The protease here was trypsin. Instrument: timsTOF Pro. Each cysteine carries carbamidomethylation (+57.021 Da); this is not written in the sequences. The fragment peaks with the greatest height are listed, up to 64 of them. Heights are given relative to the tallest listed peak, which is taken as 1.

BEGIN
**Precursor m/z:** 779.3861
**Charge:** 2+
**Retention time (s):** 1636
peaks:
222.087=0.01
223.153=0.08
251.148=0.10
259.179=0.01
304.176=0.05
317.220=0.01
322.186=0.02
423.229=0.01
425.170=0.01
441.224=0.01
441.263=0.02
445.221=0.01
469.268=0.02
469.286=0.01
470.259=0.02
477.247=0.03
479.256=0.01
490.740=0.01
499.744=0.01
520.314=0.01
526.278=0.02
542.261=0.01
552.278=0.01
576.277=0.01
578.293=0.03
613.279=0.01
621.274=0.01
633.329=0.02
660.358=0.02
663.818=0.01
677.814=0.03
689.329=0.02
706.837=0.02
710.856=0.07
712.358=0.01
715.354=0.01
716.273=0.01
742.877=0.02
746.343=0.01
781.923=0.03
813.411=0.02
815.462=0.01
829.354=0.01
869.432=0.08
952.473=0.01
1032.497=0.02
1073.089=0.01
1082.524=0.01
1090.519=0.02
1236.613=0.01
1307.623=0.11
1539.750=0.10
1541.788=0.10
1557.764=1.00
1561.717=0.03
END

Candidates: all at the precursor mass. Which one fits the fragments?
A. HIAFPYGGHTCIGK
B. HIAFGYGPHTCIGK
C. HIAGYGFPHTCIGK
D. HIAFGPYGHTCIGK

Best fit: B
b and y ions that find a matching peak: 11 for A, 15 for B, 11 for C and 13 for D.

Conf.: 99%
Peak labels: 223.153 -> a2+, 251.148 -> b2+, 304.176 -> b3-H2O+, 317.220 -> y3+, 322.186 -> b3+, 477.247 -> y4+, 490.740 -> b9++, 526.278 -> b5+, 578.293 -> y5+, 621.274 -> b11++, 677.814 -> b12++, 689.329 -> b6+, 710.856 -> y13++, 715.354 -> y6+, 869.432 -> y8+, 1032.497 -> y9+, 1307.623 -> y12+, 1557.764 -> precursor+